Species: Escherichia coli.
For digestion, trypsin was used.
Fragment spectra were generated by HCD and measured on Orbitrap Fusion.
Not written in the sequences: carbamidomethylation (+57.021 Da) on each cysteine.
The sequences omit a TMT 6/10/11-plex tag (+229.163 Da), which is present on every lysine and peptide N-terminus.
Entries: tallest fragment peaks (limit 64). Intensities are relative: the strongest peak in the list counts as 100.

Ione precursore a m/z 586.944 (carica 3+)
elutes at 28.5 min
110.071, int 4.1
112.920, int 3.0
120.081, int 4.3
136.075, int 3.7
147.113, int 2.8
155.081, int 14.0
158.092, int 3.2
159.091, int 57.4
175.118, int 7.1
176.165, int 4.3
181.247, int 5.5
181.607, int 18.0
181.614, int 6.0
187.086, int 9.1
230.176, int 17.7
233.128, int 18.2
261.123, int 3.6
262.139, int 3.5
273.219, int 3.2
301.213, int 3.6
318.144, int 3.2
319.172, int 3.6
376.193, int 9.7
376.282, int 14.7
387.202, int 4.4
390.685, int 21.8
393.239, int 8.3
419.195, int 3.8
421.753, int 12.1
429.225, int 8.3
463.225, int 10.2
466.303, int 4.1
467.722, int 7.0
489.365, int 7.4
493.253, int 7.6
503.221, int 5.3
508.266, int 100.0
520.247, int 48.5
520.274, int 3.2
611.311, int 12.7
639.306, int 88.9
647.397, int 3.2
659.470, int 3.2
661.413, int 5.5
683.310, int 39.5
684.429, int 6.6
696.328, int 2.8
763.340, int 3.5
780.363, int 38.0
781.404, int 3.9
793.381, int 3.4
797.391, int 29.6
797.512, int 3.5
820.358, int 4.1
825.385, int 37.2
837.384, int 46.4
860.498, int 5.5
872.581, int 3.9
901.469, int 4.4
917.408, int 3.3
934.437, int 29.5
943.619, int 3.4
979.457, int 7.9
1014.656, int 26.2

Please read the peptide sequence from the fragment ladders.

For precursor m/z 586.944 and charge 3+: neutral mass 1757.810 Da.

The y series is read from the C-terminus and starts from water plus a proton (19.018):
y1 175.118: +156.100 = R
y3 319.172: +144.054 = a gap that may be G + S (this step gives no order)
y4 376.193: +57.021 = G
y5 463.225: +87.032 = S
y6 520.247: +57.022 = G
y7 683.310: +163.063 = Y
y8 780.363: +97.053 = P
y9 837.384: +57.021 = G
y10 934.437: +97.053 = P
Remainder from the last y ion to MH+: 824.38 = a gap, left open

For the b series, read from the N-terminus and start from a proton (1.007):
b 639.306: +638.299 = a gap, left open
b 825.385: +186.079 = W
b 979.457: +154.072 = a gap that may be G + P (this step gives no order)

What the steps support is <638.299>WPGPYGSG<144.054>R; they leave the rest open.

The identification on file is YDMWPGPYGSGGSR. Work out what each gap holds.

638.299 Da is [TMT6plex]-YDM, whose residues add up to 638.294.
144.054 Da is GS, whose residues add up to 144.053.
Total: 1757.803 Da calculated, 1757.810 Da from the precursor.

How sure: near certain
Explained peaks: y1 +R at 175.118; y3 +GS at 319.172; y4 +G at 376.193; y5 +S at 463.225; y6 +G at 520.247; y7 +Y at 683.310; y8 +P at 780.363; y8++ at 390.685; y9 +G at 837.384; y9++ at 419.195; y10 +P at 934.437; y10++ at 467.722; b3 +YDM at 639.306; b4 +W at 825.385; b6 +PG at 979.457; y1-NH3 at 158.092; y6-NH3 at 503.221; y8-NH3 at 763.340; y9-NH3 at 820.358; y10-NH3 at 917.408; a3 at 611.311; int(PG) at 155.081; int(PY-CO) at 233.128; int(PY) at 261.123; int(GPY) at 318.144; imm(Y) at 136.075; imm(W) at 159.091